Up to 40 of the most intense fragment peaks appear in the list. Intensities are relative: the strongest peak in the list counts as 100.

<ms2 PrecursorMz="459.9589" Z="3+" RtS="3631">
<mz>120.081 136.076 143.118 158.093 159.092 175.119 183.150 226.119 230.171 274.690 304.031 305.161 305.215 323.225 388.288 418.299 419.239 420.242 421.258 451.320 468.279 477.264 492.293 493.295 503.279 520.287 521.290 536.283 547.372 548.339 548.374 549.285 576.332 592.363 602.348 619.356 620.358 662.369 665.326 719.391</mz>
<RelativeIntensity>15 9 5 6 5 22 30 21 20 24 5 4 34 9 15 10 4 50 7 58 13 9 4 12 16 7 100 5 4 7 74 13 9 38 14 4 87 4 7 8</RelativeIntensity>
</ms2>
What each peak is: y1 +K[+304.2071] at 451.320 | y2 +P at 548.374 | y2^2+ at 274.690 | b1 +[+304.2071]-D at 420.242 | b2 +T at 521.290 | b3 +V at 620.358 | b2-18 at 503.279 | b3-18 at 602.348 | a2 at 493.295 | a3 at 592.363 | tag ion at 305.215
Proposed peptide: [+304.2071]-DTVPIPK[+304.2071]
Confidence in the match: very likely
Modified residues: a TMTpro tag on the N-terminus and a TMTpro tag on K7
Formula: C51[13C]14H110N10[15N]4O17
Explained intensity: 64%
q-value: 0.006
Neutral mass: 1376.855 Da
Stretches of unproven order: P4-I5

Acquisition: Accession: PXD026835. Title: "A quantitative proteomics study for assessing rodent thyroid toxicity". The sample derives from Rattus norvegicus. The sample: strain: Wistar (RjHan:WI), male; material: liver; fraction: 1. Proteins were proteolysed with trypsin. The peptide ions were fragmented by HCD; the mass spectrometer was Q Exactive HF.